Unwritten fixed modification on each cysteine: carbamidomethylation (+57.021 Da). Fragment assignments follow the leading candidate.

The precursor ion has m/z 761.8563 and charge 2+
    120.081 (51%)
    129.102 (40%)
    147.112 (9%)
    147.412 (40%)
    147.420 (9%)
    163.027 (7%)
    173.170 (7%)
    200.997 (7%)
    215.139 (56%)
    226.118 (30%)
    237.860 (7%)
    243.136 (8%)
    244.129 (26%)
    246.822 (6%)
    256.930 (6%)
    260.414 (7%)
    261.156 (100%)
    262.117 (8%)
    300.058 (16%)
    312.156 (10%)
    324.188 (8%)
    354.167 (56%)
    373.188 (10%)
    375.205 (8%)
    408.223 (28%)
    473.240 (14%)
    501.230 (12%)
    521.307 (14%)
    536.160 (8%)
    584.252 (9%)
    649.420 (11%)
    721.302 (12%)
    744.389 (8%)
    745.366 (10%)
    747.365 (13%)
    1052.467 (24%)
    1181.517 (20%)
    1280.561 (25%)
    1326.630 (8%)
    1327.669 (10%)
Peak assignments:
y1	147.112
y2	261.156
y4	584.252
y5	721.302
y8	1052.467
y9	1181.517
y10	1280.561
b2	243.136
y1-H2O	129.102
y2-NH3	244.129
b3-H2O	324.188
a2	215.139
Best hit: EIVETMVHCYNK - very strong, 99%
Elemental formula: C65H103N17O21S2 | Precursor mass error: +1.6 ppm | Backbone bonds with an ion: 7 of 11 | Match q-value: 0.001 | Neutral mass: 1521.698 Da

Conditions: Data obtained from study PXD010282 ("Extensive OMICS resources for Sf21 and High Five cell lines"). The study covers Spodoptera frugiperda and Trichoplusia ni. Experimental condition: strain: High Five; material: cells; extract: tryptic peptides, high pH reversed-phase prefractionated; method: MaxQuant Andromeda peak list, HCD FTMS. Cleaved with trypsin. Peaks come from MaxQuant's processed lists, in which most multiply charged fragments are given as 1+.